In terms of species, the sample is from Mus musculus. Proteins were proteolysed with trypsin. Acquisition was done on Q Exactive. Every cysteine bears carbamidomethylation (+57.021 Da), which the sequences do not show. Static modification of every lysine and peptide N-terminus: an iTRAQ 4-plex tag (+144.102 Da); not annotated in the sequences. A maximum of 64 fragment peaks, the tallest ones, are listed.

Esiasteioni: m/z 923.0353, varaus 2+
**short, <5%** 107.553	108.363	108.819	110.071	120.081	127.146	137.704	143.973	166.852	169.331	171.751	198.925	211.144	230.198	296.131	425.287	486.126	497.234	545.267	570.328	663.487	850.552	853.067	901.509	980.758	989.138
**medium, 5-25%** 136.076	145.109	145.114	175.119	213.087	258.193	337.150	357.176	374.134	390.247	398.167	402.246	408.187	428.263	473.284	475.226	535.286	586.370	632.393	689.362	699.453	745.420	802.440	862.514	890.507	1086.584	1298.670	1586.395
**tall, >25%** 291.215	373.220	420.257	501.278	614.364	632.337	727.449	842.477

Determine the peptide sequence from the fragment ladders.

Neutral mass 1844.056 Da (precursor m/z 923.0353, 2+).

Reading the y ions from the C-terminus, with water plus a proton (19.018) as the start:
y1 291.215: +272.197 = K(+144.10)
y2 420.257: +129.042 = E
y3 535.286: +115.029 = D
y4 632.337: +97.051 = P
y5 745.420: +113.083 = L/I
y6 842.477: +97.057 = P
Last y ion to whole peptide (MH+): 1002.59 = a stretch of undetermined residues

Here is the b series, read from the N-terminus and starting from a proton (1.007):
b1 258.193: +257.186 = L/I with the terminal +144.10
b2 373.220: +115.027 = D
b3 501.278: +128.058 = Q
b4 614.364: +113.086 = L/I
b5 727.449: +113.085 = L/I
b6 890.507: +163.058 = Y

b 890.507 plus y 842.477 differs from the neutral mass plus two protons by 113.09 = L/I

Result: LDQLIYIPLPDEK, 1844.054 Da (calculated). Caveat: nothing in these steps tells L from I.

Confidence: secure
Interpreted peaks: 632.337 = y4 | 501.278 = b3 | 614.364 = b4 | 420.257 = y2 | 373.220 = b2 | 291.215 = y1 | 842.477 = y6 | 727.449 = b5 | 586.370 = a4 | 402.246 = y2-H2O | 145.109 = cleaved tag | 136.076 = Y immonium | 213.087 = internal-PD | 357.176 = internal-DQL | 745.420 = y5 | 473.284 = a3 | 258.193 = b1 | 699.453 = a5 | 535.286 = y3 | 890.507 = b6 | 862.514 = a6 | 211.144 = internal-IP | 230.198 = a1